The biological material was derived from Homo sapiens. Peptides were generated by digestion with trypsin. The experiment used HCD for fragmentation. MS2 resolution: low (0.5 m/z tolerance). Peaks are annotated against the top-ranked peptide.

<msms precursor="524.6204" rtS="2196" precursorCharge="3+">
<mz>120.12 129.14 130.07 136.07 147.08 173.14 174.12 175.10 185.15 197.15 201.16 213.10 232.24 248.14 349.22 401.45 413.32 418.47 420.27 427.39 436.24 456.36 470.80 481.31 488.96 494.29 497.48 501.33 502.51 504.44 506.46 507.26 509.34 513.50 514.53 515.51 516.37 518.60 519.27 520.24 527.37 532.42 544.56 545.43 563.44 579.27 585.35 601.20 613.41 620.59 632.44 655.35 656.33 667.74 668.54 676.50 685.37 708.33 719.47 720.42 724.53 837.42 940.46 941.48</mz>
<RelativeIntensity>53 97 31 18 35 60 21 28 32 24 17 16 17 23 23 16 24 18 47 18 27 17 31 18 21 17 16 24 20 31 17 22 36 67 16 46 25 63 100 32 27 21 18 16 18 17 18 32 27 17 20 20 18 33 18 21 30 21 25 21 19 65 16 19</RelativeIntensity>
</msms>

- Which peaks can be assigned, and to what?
  120.12 imm F
129.14 y1-H2O
147.08 y1
175.10 y3++
197.15 a2
248.14 y2
349.22 y3
420.27 y4
427.39 b7++
470.80 b8++
481.31 a4
488.96 y9++
501.33 y5-H2O
509.34 b4
518.60 p-H2O+++
519.27 y5
520.24 y5 13C
527.37 b9++
532.42 y10++
579.27 b5-NH3
601.20 y11++
632.44 y6
719.47 y7
724.53 b6
940.46 b8

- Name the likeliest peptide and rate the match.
  [-17.0265]-QIFHSKESIVATTK
Posterior probability: 99%

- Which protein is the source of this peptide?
  Mis18-binding protein 1 (MIS18BP1, Q6P0N0), residues 249 to 262.

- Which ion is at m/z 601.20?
  m/z 601.20 = y11++; the last 11 residues (HSKESIVATTK), charge 2+.